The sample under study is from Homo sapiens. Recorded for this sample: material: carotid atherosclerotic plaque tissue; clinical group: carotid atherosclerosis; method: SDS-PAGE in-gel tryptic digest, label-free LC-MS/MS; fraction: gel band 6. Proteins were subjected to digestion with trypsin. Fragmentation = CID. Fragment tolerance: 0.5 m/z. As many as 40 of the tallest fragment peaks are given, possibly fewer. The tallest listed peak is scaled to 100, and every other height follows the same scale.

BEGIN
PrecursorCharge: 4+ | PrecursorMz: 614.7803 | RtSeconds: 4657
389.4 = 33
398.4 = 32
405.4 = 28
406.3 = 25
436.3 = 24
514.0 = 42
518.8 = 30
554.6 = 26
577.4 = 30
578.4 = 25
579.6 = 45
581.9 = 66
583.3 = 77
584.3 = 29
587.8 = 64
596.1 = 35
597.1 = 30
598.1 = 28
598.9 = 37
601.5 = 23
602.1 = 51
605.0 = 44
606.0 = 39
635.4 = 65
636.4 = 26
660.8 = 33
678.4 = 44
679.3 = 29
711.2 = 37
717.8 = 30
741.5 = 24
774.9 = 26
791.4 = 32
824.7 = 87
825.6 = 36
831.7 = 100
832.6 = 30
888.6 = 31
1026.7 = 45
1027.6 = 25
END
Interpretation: DC(cam)KD(me)VDEC(cam)SLKPSIC(cam)GTAVC(cam)K
Reliability: less likely
Runners-up: D(me)C(cam)KDVDEC(cam)SLKPSIC(cam)GTAVC(cam)K (less likely); DC(cam)KDVDE(me)C(cam)SLKPSIC(cam)GTAVC(cam)K (less likely); DC(cam)KDVD(me)EC(cam)SLKPSIC(cam)GTAVC(cam)K (less likely)
The peaks do not settle the modification site.
Observed mass: 2455.092 Da
Fragment assignments (top candidate): 831.7 = b14^2 | 635.4 = y6 | 711.2 = y13^2 | 660.8 = b17^3 | 791.4 = y14^2 | 518.8 = b8^2 | 636.4 = y6 M+1 | 774.9 = b13^2 | 554.6 = b14^3